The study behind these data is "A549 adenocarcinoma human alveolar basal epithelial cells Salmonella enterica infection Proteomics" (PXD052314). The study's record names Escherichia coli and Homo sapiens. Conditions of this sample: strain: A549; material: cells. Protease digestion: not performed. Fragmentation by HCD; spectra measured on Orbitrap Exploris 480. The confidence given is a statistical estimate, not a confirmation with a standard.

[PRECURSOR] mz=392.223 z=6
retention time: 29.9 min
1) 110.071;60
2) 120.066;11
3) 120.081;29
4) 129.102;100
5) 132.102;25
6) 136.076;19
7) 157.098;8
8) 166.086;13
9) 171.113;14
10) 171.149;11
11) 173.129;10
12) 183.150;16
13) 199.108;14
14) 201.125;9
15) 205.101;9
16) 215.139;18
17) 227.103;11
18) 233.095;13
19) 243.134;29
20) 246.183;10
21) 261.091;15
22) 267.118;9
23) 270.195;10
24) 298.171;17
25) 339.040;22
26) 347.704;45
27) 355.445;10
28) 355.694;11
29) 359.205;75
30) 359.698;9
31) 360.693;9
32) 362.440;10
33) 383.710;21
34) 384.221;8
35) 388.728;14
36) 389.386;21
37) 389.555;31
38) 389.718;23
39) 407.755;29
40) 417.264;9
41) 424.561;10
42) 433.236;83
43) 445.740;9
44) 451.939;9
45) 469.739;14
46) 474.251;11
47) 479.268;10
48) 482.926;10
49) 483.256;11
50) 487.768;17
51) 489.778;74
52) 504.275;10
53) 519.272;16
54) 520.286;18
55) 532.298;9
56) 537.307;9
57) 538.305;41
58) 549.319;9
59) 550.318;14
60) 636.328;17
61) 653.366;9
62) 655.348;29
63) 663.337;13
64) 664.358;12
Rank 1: KNSQKIDRLDGAHAPELTKKV (prob. 60%) or other (prob. 40%)
Peak assignments:
1) 110.071;60 imm H
2) 120.066;11 n/a
3) 120.081;29 n/a
4) 129.102;100 n/a
5) 132.102;25 n/a
6) 136.076;19 n/a
7) 157.098;8 n/a
8) 166.086;13 n/a
9) 171.113;14 n/a
10) 171.149;11 n/a
11) 173.129;10 n/a
12) 183.150;16 n/a
13) 199.108;14 n/a
14) 201.125;9 n/a
15) 205.101;9 n/a
16) 215.139;18 n/a
17) 227.103;11 n/a
18) 233.095;13 n/a
19) 243.134;29 n/a
20) 246.183;10 y2
21) 261.091;15 n/a
22) 267.118;9 n/a
23) 270.195;10 n/a
24) 298.171;17 n/a
25) 339.040;22 n/a
26) 347.704;45 n/a
27) 355.445;10 n/a
28) 355.694;11 n/a
29) 359.205;75 n/a
30) 359.698;9 n/a
31) 360.693;9 n/a
32) 362.440;10 n/a
33) 383.710;21 n/a
34) 384.221;8 y11+++
35) 388.728;14 n/a
36) 389.386;21 p-NH3^6
37) 389.555;31 p-NH3^6 M+1
38) 389.718;23 p-NH3^6 M+2
39) 407.755;29 y7++
40) 417.264;9 n/a
41) 424.561;10 n/a
42) 433.236;83 n/a
43) 445.740;9 n/a
44) 451.939;9 n/a
45) 469.739;14 n/a
46) 474.251;11 n/a
47) 479.268;10 n/a
48) 482.926;10 n/a
49) 483.256;11 n/a
50) 487.768;17 n/a
51) 489.778;74 n/a
52) 504.275;10 n/a
53) 519.272;16 n/a
54) 520.286;18 n/a
55) 532.298;9 n/a
56) 537.307;9 n/a
57) 538.305;41 n/a
58) 549.319;9 n/a
59) 550.318;14 n/a
60) 636.328;17 n/a
61) 653.366;9 n/a
62) 655.348;29 b12-NH3++
63) 663.337;13 n/a
64) 664.358;12 n/a